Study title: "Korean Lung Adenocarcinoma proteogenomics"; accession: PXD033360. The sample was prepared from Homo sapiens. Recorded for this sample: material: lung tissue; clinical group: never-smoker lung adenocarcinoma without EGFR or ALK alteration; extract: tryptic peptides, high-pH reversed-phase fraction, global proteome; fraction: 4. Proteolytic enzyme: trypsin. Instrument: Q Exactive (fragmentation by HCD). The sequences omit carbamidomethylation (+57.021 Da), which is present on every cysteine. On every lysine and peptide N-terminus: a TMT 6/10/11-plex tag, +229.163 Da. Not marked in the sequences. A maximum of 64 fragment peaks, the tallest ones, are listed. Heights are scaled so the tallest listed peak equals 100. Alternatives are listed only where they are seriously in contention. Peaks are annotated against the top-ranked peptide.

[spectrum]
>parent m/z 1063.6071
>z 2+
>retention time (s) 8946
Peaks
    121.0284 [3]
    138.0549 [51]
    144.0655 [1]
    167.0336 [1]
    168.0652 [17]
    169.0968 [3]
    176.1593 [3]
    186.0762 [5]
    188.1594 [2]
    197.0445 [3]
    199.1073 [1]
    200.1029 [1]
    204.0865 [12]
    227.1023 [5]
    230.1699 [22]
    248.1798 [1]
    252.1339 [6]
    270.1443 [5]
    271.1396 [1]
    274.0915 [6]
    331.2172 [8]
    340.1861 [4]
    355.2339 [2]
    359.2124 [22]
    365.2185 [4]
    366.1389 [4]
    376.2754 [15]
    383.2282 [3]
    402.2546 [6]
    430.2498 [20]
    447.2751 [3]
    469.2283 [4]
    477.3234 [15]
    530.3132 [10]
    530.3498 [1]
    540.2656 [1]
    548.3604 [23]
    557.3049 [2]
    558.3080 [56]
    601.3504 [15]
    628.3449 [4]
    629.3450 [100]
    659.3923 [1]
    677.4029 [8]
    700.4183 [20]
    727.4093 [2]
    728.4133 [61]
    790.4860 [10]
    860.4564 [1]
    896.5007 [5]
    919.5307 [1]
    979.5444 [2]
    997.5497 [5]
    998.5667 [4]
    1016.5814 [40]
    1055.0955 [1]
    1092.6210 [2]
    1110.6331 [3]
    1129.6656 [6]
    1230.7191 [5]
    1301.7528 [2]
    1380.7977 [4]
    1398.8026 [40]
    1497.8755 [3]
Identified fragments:
* 376.2754 = y1 +K
* 477.3234 = y2 +T
* 548.3604 = y3 +A
* 677.4029 = y4 +E
* 790.4860 = y5 +L
* 919.5307 = y6 +E
* 1016.5814 = y7 +P
* 1129.6656 = y8 +L
* 1230.7191 = y9 +T
* 1301.7528 = y10 +A
* 1398.8026 = y11 +P
* 1497.8755 = y12 +V
* 359.2124 = b1 +E
* 430.2498 = b2 +A
* 558.3080 = b3 +Q
* 629.3450 = b4 +A
* 728.4133 = b5 +V
* 896.5007 = b7 +PA
* 997.5497 = b8 +T
* 1110.6331 = b9 +L
* 530.3498 = y3-H2O
* 659.3923 = y4-H2O
* 998.5667 = y7-H2O
* 1380.7977 = y11-H2O
* 979.5444 = b8-H2O
* 1092.6210 = b9-H2O
* 331.2172 = a1
* 402.2546 = a2
* 530.3132 = a3
* 601.3504 = a4
* 700.4183 = a5
* 1055.0955 = precursor-NH3++
* 169.0968 = PA internal
* 199.1073 = PE-CO internal
* 200.1029 = AQ internal
* 227.1023 = PE internal
* 252.1339 = PAT-H2O internal
* 270.1443 = PAT internal
* 271.1396 = AQA internal
* 340.1861 = LPE internal
* 383.2282 = PATL internal
* 469.2283 = PELE internal
* 540.2656 = PELEA internal
* 230.1699 = intact tag
Call: EAQAVPATLPELEATK (99%)
Elemental formula: C89[13C]8H162N20[15N]2O30
Calculated monoisotopic mass: 2125.2036 Da
Mass error: -1.9 ppm
Matched intensity: 82%
Bond coverage: 15 of 15
Organism: Homo sapiens
Neutral mass: 2125.200 Da